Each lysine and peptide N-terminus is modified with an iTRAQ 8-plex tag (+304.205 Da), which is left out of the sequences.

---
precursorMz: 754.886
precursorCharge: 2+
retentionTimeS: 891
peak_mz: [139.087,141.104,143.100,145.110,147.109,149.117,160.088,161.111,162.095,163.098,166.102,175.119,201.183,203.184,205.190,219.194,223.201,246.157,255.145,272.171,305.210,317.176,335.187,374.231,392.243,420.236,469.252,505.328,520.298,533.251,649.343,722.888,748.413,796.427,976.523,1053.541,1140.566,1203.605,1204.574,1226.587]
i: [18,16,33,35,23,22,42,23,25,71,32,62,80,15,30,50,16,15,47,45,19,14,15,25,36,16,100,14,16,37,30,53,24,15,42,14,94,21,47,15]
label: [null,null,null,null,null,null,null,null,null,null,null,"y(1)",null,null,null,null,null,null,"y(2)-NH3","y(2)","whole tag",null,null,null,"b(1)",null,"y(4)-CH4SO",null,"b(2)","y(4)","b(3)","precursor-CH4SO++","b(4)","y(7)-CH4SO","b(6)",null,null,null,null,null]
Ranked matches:
- SQEVLDM(ox)NPR (prob. 0.99)
Modifications: oxidation on M7
Molecular formula: C55[13C]7H105N18[15N]O22S
Monoisotopic mass: 1507.7607 Da
Explained intensity: 39%
Bond coverage: 7 of 9
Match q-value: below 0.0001
Observed mass: 1507.757 Da
Order not shown by the fragments: L5-D6, M7-N8

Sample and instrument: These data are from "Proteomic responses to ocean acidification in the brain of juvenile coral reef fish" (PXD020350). Sampled organism(s): Acanthochromis polyacanthus. Conditions of this sample: material: whole brain; time: juvenile, 5 weeks old; extract: protein, tryptic peptides, SCX fractionated; mixed channels: control and elevated CO2 (short-term, long-term, inter-generational) for sensitive and tolerant parental phenotypes. The proteins were cleaved with trypsin. The mass spectrometer used for acquisition was Q Exactive HF.